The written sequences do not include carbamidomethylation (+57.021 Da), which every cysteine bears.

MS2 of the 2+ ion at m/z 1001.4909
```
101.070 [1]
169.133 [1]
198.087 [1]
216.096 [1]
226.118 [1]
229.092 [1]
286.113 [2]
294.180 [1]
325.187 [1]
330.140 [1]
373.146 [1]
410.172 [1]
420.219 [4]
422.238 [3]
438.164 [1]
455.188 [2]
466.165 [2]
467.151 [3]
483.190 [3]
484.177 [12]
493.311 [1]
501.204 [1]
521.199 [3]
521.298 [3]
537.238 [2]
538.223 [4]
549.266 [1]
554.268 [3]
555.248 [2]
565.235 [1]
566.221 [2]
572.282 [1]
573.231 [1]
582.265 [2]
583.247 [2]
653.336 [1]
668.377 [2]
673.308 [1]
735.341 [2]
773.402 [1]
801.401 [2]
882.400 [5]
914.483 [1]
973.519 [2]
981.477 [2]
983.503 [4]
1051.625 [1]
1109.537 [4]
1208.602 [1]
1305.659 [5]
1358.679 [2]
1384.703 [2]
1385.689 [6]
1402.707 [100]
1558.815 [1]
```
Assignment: QSNNGVPPVQVFWESTGR
Conf.: 0.99
Mods: none
Calculated mass: 2000.9704 Da
Explained intensity: 78%
Cleavages seen: 13 of 17
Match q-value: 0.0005
Neutral mass: 2000.967 Da
Fragment assignments: 1402.707: y12, 484.177: b5-NH3, 1385.689: y12-NH3, 1305.659: y11, 882.400: y7, 420.219: y4, 1109.537: y9, 422.238: internal PPVQ, 483.190: b5-H2O, 981.477: y8, 582.265: b6-H2O, 286.113: internal NNG, 735.341: y6, 1384.703: y12-H2O, 668.377: internal PPVQVF, 583.247: b6-NH3, 1558.815: y14, 373.146: internal SNNG, 216.096: b2, 1208.602: y10, 549.266: y5, 294.180: internal VPP, 229.092: internal NN, 101.070: a1, 501.204: b5, 330.140: b3, 198.087: b2-H2O, 325.187: internal PVQ, 653.336: y11^2

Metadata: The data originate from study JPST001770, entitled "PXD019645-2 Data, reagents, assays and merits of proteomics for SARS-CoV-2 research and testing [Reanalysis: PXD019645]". Digestion enzyme: trypsin. Measurements were performed with Orbitrap Fusion Lumos as the instrument.